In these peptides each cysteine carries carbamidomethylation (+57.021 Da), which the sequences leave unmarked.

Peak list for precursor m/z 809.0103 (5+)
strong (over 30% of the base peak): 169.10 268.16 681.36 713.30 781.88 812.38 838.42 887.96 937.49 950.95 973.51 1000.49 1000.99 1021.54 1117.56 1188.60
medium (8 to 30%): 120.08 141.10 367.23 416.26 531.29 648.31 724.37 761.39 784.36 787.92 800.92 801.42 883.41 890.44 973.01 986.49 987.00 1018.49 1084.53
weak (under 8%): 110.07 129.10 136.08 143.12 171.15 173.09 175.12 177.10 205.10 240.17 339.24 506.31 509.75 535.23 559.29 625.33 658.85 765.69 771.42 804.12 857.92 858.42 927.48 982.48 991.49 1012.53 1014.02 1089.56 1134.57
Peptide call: AYYHLLEQVAPKGDEEGVPAVVIDMSGLREKDDIQR
P(correct): 0.99
Other candidates: none
Mods: none; Molecular formula: C177H282N48O58S; Calculated mass: 4040.0313 Da; Precursor mass error: -4.0 ppm; Intensity explained: 76%; Protein's organism: Homo sapiens; Neutral mass: 4040.015 Da
Fragment ions:
- 110.07: imm(H)
- 136.08: imm(Y)
- 141.10: internal AP-CO
- 169.10: internal AP
- 175.12: y1
- 268.16: internal VAP
- 367.23: internal VPAV
- 416.26: y3
- 509.75: b8++
- 531.29: y4
- 535.23: b4
- 559.29: b9++
- 625.33: y16+++
- 648.31: b5
- 658.85: y11++
- 681.36: y18+++
- 724.37: y12++
- 761.39: b6
- 781.88: y13++
- 838.42: y14++
- 857.92: b15++
- 887.96: y15++
- 890.44: b7
- 937.49: y16++
- 950.95: b17++
- 973.01: y17++
- 973.51: y17++ 13C
- 991.49: b18-H2O++
- 1000.49: b18++
- 1000.99: b18++ 13C
- 1012.53: y18-H2O++
- 1018.49: b8
- 1021.54: y18++
- 1084.53: b20++
- 1089.56: a9
- 1117.56: b9
- 1188.60: b10

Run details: Sample: Homo sapiens. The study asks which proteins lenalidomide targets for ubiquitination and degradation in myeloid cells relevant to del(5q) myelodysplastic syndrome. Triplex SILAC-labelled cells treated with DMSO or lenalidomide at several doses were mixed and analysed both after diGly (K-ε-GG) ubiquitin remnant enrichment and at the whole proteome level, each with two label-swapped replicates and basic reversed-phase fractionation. Experimental condition: extract: whole proteome; method: triplex SILAC (light/medium/heavy), basic reversed-phase fractionation, Q Exactive; silac mix: light lenalidomide 1 uM, medium lenalidomide 10 uM, heavy DMSO; fraction: 15. The proteins had been digested by trypsin. Fragmentation by HCD.